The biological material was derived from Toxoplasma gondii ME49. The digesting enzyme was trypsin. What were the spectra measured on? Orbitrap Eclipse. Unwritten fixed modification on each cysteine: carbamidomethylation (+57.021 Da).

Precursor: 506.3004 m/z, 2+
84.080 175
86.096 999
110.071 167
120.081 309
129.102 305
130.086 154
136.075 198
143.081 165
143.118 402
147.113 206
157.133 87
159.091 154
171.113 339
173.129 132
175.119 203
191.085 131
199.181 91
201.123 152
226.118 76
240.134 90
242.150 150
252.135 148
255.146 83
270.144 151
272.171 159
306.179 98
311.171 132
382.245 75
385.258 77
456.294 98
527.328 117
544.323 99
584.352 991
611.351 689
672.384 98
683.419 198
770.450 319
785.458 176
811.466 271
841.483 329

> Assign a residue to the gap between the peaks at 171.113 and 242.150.
The separation is 71.037, consistent with alanine (A) at residue mass 71.037.

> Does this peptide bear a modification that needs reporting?
No, none.

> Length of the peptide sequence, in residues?
The peptide has 11 residues.

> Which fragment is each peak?
86.096,imm. L/I
143.118,a(2)
171.113,b(2)
175.119,y(1)
242.150,b(3)
255.146,y(2)-NH3
272.171,y(2)
311.171,b(4)-H2O
456.294,y(4)
527.328,y(5)
584.352,y(6)
683.419,y(7)
770.450,y(8)
841.483,y(9)

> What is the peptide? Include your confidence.
1. GLASVGALAPR 99%